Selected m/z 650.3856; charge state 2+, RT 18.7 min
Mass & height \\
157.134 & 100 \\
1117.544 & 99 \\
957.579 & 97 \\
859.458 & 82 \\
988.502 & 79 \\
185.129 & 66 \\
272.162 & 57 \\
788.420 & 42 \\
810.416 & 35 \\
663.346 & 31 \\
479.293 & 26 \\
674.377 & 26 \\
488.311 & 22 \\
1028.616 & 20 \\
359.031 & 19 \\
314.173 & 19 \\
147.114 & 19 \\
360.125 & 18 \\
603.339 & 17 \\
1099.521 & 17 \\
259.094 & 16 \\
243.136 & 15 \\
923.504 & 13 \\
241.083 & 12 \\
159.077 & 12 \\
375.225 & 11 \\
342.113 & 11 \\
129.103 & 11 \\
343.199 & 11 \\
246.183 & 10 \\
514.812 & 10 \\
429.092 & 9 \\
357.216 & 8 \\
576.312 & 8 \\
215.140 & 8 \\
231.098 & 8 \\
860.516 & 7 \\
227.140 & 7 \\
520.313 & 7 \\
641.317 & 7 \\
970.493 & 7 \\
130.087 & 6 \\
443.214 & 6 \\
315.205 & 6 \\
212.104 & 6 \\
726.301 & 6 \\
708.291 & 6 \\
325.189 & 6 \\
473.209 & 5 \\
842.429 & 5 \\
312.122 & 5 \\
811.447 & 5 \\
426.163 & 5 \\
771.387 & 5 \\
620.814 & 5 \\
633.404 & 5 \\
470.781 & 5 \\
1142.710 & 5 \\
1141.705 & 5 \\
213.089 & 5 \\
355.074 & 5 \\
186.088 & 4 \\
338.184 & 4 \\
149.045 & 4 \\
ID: SALAPNLLTSGKK 0.99
Chemical formula: C57H102N16O18; Calculated mass: 1298.7558 Da; Matched intensity: 25%; Bonds covered: 6 of 12; Protein match: DNA-directed RNA polymerase I subunit RPA34 (POLR1G, O15446); Position in protein: 163-175; Taxon: Homo sapiens; Order not fixed by the main ion series: S1-A2, P5-L7, T9-K12
Assignments:
| m/z | ion |
|---|---|
| 129.103 | y1-H2O+ |
| 130.087 | y1-NH3+ |
| 147.114 | y1+ |
| 159.077 | b2+ |
| 272.162 | b3+ |
| 315.205 | y3-NH3+ |
| 325.189 | b4-H2O+ |
| 343.199 | b4+ |
| 470.781 | y9-NH3++ |
| 479.293 | y9++ |
| 514.812 | y10++ |
| 520.313 | y5+ |
| 633.404 | y6+ |
| 957.579 | y9+ |
| 1028.616 | y10+ |
| 1141.705 | y11+ |
| 1142.710 | y11+ iso1 |

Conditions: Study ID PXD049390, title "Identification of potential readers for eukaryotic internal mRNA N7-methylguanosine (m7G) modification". The sample is from Homo sapiens. Recorded for this sample: strain: HepG2; material: cell lysate; extract: biotinylated RNA probe streptavidin pull-down; fraction: gel band 04. The sample was digested using trypsin. Instrument = Orbitrap Fusion Lumos.